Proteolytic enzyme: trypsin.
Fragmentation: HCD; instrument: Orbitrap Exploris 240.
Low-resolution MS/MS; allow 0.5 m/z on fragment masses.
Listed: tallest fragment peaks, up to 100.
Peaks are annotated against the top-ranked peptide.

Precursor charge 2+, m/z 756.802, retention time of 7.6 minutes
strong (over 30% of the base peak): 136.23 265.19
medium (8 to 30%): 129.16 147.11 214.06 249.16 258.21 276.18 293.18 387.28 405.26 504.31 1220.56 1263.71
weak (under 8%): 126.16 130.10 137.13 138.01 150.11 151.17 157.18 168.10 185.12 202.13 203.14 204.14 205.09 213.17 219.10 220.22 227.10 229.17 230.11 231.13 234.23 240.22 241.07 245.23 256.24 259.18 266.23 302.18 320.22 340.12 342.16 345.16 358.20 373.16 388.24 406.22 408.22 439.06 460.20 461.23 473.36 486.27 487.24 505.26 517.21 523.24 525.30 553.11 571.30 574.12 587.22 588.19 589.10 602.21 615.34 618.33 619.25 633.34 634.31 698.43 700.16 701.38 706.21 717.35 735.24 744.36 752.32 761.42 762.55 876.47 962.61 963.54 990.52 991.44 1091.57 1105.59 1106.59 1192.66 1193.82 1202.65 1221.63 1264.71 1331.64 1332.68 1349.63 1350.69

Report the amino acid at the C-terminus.
K, that is, lysine.

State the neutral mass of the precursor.
1511.589 Da, calculated as (m/z − 1.00728) × 2.

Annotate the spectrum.
y1 147.11 | y2 276.18 | y3 405.26 | y4 504.31 | y5 633.34 | y6 761.42 | y7 876.47 | y8 990.52 | y9 1105.59 | y10 1220.56 | y11 1349.63 | b2 293.18 | b3 408.22 | b4 523.24 | b6 752.32 | y1-H2O 129.16 | y2-H2O 258.21 | y3-H2O 387.28 | y4-H2O 486.27 | y5-H2O 615.34 | y6-NH3 744.36 | y11-H2O 1331.64 | b6-NH3 735.24 | a2 265.19 | y3 M+1 406.22 | y6 M+1 762.55 | y9 M+1 1106.59 | y10 M+1 1221.63 | y11-H2O M+1 1332.68

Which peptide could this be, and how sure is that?
  YEDDNDQEVEEK | 99%

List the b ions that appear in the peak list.
b2, b3, b4 and b6.

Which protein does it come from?
U1 small nuclear ribonucleoprotein 70 kDa (551391, A0A7M7GLB6), residues 401 to 412.

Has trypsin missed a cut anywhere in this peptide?
The peptide contains none.

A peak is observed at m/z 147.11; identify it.
m/z 147.11 is due to y1, that is, the last residue (K), charge 1+.